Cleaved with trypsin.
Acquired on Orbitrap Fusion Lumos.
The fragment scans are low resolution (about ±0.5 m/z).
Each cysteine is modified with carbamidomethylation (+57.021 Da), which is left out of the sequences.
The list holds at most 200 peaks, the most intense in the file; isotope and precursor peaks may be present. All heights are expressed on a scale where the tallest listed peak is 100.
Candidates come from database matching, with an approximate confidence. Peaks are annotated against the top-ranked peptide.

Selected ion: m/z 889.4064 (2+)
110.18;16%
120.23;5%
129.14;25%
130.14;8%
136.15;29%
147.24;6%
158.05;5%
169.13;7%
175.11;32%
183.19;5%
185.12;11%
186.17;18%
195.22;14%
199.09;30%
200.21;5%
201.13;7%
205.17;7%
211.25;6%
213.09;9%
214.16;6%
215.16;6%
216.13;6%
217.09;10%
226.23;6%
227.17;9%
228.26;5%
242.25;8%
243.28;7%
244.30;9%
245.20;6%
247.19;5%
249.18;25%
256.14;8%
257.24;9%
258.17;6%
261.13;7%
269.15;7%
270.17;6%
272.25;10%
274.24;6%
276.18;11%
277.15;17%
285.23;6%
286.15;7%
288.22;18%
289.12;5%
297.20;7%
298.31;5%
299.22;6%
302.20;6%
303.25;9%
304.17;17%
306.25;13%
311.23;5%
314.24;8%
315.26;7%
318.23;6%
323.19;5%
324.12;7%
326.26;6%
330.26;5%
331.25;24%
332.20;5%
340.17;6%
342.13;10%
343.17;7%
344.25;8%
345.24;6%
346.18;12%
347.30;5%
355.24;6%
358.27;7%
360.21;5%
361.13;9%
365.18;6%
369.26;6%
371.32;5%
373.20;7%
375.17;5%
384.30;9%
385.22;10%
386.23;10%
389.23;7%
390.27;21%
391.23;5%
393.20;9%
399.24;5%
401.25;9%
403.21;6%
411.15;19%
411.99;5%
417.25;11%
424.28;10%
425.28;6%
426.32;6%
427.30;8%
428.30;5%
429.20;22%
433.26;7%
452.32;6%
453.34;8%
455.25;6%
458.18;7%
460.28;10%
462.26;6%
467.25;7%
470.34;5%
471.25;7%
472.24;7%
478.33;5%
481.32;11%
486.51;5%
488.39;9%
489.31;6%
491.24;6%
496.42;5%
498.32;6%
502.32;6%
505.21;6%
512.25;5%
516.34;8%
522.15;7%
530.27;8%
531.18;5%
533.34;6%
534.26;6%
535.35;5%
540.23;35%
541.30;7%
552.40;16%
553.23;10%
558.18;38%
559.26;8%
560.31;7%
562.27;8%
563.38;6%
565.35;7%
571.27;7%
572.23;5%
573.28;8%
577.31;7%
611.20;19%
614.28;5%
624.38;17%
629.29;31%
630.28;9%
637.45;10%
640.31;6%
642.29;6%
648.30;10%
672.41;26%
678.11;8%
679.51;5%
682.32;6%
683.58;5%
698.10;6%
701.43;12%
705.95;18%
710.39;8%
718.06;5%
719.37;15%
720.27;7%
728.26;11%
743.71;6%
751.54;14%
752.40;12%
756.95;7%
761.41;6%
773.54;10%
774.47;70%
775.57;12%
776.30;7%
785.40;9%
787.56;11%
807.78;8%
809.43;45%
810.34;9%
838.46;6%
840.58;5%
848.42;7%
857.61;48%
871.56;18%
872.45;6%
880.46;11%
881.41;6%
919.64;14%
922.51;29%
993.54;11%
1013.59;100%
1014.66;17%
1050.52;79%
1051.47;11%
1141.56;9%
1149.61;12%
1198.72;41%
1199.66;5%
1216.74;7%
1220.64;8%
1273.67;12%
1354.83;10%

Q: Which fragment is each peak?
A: 175.11 y1 +R, 303.25 y2 +Q, 390.27 y3 +S, 624.38 y5 +AY, 752.40 y6 +Q, 809.43 y7 +G, 922.51 y8 +L, 993.54 y9 +A, 1050.52 y10 +G, 1149.61 y11 +V, 1220.64 y12 +A, 227.17 b2 +(-17.03)-QD, 342.13 b3 +D, 429.20 b4 +S, 558.18 b5 +E, 629.29 b6 +A, 728.26 b7 +V, 785.40 b8 +G, 285.23 y2-H2O, 286.15 y2-NH3, 373.20 y3-NH3, 324.12 b3-H2O, 411.15 b4-H2O, 540.23 b5-H2O, 611.20 b6-H2O, 199.09 a2, 401.25 a4, 530.27 a5, 880.46 p-H2O++, 136.15 Y immonium, 391.23 y3 iso1, 411.99 b4-H2O iso1, 559.26 b5 iso1, 630.28 b6 iso1, 810.34 y7 iso1, 1051.47 y10 iso1

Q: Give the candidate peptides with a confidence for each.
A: (-17.03)-QDDSEAVGALGQAYSQR 99%